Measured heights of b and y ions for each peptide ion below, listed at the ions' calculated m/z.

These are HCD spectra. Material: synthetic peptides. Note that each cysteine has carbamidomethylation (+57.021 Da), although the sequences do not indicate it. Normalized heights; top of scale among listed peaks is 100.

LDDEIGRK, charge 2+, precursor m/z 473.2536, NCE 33
```text
717.389: 100 <y6>
832.416: 97 <y7>
416.712: 53 <y7++>
359.198: 45 <y6++>
229.118: 43 <b2>
360.235: 39 <y3>
473.319: 37 <y4>
602.362: 36 <y5>
344.145: 21 <b3>
147.113: 18 <y1>
799.394: 5 <b7>
```

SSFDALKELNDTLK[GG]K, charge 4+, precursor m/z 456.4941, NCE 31
```text
502.335: 100 <y3>
389.251: 94 <y2>
175.071: 87 <b2>
751.415: 66 <y12++>
693.901: 60 <y11++>
147.113: 50 <y1>
603.382: 47 <y4>
601.841: 35 <y9++>
718.409: 34 <y5>
658.383: 31 <y10++>
1074.579: 27 <y8>
832.452: 24 <y6>
437.167: 21 <b4>
945.536: 20 <y7>
878.425: 18 <b8>
991.509: 17 <b9>
439.258: 12 <y10+++>
```

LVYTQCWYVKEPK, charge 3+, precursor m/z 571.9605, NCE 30
```text
751.361: 100 <y11++>
244.166: 50 <y2>
669.829: 37 <y10++>
213.160: 33 <b2>
619.305: 16 <y9++>
800.895: 16 <y12++>
763.435: 14 <y6>
1109.545: 14 <y8>
501.303: 12 <y4>
949.514: 11 <y7>
147.113: 10 <y1>
600.372: 9 <y5>
373.208: 6 <y3>
555.276: 6 <y8++>
1237.603: 6 <y9>
376.223: 2 <b3>
671.337: 2 <b10++>
1338.651: 2 <y10>
```

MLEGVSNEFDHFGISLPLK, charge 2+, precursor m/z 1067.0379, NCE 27
```text
357.250: 100 <y3>
880.454: 39 <y16++>
944.976: 39 <y17++>
1603.812: 39 <y14>
727.471: 28 <y7>
802.409: 28 <y14++>
245.132: 22 <b2>
431.196: 22 <b4>
557.366: 22 <y5>
1011.599: 22 <y9>
1776.826: 22 <b16>
147.113: 17 <y1>
470.334: 17 <y4>
1273.694: 17 <y11>
374.174: 11 <b3>
530.264: 11 <b5>
851.944: 11 <y15++>
874.540: 11 <y8>
1126.625: 11 <y10>
1402.737: 11 <y12>
1406.604: 11 <b12>
1576.710: 11 <b14>
1888.944: 11 <y17>
260.197: 6 <y2>
```

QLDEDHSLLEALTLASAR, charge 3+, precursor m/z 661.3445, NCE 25
```text
618.357: 100 <y6>
404.225: 61 <y4>
517.309: 53 <y5>
626.296: 52 <b11++>
731.441: 34 <y7>
590.778: 25 <b10++>
333.188: 24 <y3>
802.478: 24 <y8>
870.942: 22 <y16++>
931.521: 20 <y9>
733.362: 14 <b13++>
682.838: 10 <b12++>
242.150: 8 <b2>
469.714: 8 <b8++>
526.256: 8 <b9++>
1251.585: 8 <b11>
1044.605: 7 <y10>
309.682: 6 <y6++>
366.224: 5 <y7++>
938.421: 5 <b8>
175.119: 4 <y1>
246.156: 4 <y2>
927.484: 3 <y17++>
1051.505: 3 <b9>
1180.548: 3 <b10>
259.158: 2 <y5++>
413.172: 2 <b7++>
789.904: 2 <b14++>
813.428: 2 <y15++>
1364.669: 2 <b12>
738.305: 1 <b6>
748.907: 1 <y14++>
825.423: 1 <b15++>
1157.689: 1 <y11>
```

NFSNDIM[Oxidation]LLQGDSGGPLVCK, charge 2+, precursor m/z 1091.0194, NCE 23
```text
989.472: 100 <y10>
307.143: 96 <y2>
1117.531: 86 <y11>
1230.615: 46 <y12>
1064.508: 37 <b9>
960.464: 36 <y18++>
1192.567: 34 <b10>
1490.734: 33 <y14>
406.212: 30 <y3>
817.424: 27 <y8>
951.424: 26 <b8>
616.349: 23 <y5>
1343.699: 22 <y13>
691.305: 20 <b6>
730.392: 19 <y7>
838.340: 19 <b7>
578.221: 16 <b5>
932.451: 15 <y9>
673.370: 12 <y6>
1033.998: 12 <y19++>
262.119: 11 <b2>
916.948: 11 <y17++>
1364.615: 10 <b12>
147.113: 7 <y1>
1603.818: 7 <y15>
1565.690: 4 <b15>
1249.588: 3 <b11>
463.194: 2 <b4>
```

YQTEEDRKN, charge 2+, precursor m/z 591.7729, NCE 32
```text
891.417: 100 <y7>
292.129: 46 <b2>
790.369: 20 <y6>
661.326: 15 <y5>
510.241: 12 <y8++>
417.257: 11 <y3>
446.212: 10 <y7++>
532.284: 8 <y4>
393.177: 5 <b3>
525.746: 3 <b8++>
1019.475: 3 <y8>
133.061: 2 <y1>
261.156: 2 <y2>
```

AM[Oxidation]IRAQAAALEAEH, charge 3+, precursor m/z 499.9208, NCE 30
```text
156.077: 100 <y1>
669.320: 62 <y6>
485.199: 58 <y4>
640.341: 55 <y12++>
598.283: 54 <y5>
379.703: 50 <b7++>
344.184: 44 <b6++>
758.398: 40 <b7>
356.156: 36 <y3>
687.361: 30 <b6>
900.472: 30 <b9>
829.435: 25 <b8>
415.221: 24 <b8++>
285.119: 21 <y2>
740.357: 18 <y7>
219.080: 14 <b2>
299.645: 13 <y5++>
583.799: 13 <y11++>
713.859: 11 <y13++>
332.164: 10 <b3>
811.394: 9 <y8>
559.302: 8 <b5>
450.740: 6 <b9++>
488.265: 6 <b4>
244.636: 4 <b4++>
335.164: 2 <y6++>
```

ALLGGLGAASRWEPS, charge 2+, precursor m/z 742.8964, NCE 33
```text
203.103: 100 <y2>
960.453: 77 <y9>
185.128: 53 <b2>
1187.580: 49 <y12>
1282.690: 31 <b13>
412.255: 26 <b5>
832.395: 24 <y7>
1130.559: 18 <y11>
903.432: 16 <y8>
761.358: 14 <y6>
1300.664: 14 <y13>
1073.537: 12 <y10>
298.213: 9 <b3>
355.234: 6 <b4>
525.340: 6 <b6>
674.326: 5 <y5>
967.568: 5 <b11>
1153.648: 4 <b12>
106.050: 3 <y1>
582.361: 2 <b7>
653.398: 2 <b8>
332.145: 1 <y3>
724.435: 1 <b9>
```